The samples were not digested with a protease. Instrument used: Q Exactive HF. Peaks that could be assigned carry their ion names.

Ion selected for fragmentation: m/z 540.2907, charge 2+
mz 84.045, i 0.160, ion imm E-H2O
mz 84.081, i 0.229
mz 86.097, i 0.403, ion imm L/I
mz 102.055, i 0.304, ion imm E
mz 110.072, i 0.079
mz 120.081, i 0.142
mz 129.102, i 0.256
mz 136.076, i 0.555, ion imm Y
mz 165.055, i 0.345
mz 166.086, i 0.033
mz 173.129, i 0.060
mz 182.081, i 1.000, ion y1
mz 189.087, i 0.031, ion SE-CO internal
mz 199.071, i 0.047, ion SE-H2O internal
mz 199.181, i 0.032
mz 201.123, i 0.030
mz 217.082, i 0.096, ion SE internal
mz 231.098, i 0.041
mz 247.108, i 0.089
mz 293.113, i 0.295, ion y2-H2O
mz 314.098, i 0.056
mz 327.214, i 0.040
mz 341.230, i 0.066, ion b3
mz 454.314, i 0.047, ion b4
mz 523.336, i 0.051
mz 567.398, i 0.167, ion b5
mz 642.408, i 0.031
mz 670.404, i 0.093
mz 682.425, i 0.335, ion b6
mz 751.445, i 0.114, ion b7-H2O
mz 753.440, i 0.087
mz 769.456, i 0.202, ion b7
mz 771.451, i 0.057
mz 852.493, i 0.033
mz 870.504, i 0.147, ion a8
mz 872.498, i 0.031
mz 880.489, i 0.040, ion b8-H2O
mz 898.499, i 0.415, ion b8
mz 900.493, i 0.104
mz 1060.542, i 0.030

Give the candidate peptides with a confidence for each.
1) LARIIDSEY (confidence 99%)
Probable second peptide in the scan: VARPVFTEY, charge 2, m/z 541.29; its peaks: b3 327.214, b5 523.336, b6 670.404, b7 771.451, b8 900.493